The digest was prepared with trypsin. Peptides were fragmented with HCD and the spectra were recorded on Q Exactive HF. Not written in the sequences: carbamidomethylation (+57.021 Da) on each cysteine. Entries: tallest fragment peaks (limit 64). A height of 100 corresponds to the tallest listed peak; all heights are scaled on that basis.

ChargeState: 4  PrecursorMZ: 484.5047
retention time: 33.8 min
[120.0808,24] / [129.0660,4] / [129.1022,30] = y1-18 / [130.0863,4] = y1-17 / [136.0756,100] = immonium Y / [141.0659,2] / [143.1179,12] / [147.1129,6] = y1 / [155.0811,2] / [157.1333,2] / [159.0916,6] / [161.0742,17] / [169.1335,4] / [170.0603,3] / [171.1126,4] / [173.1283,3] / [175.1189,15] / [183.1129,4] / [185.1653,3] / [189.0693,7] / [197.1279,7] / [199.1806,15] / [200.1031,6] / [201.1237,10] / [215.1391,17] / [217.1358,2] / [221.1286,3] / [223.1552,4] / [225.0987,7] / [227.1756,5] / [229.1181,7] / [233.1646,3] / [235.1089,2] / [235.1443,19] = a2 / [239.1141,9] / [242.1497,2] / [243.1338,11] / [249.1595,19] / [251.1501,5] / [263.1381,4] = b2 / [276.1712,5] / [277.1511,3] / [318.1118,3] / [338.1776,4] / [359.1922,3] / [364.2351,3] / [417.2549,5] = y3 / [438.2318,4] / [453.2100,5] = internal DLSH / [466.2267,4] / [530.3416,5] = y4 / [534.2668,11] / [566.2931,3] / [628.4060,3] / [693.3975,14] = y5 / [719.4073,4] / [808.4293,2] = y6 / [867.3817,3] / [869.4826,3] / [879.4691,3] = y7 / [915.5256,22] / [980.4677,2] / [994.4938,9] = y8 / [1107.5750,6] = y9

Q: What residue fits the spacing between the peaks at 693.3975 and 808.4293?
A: The observed gap, 115.0318, agrees with the residue mass of aspartate (D), 115.0269.

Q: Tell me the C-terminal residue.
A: Lysine (K)

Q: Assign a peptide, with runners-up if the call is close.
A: VYLDLSHIDADYLNRK
P(correct): 99%

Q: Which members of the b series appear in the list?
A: b2.

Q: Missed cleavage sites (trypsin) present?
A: Cleavage was missed after R15, for a total of 1.

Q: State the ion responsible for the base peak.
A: The m/z 136.0756 peak is immonium Y, meaning the immonium ion of tyrosine.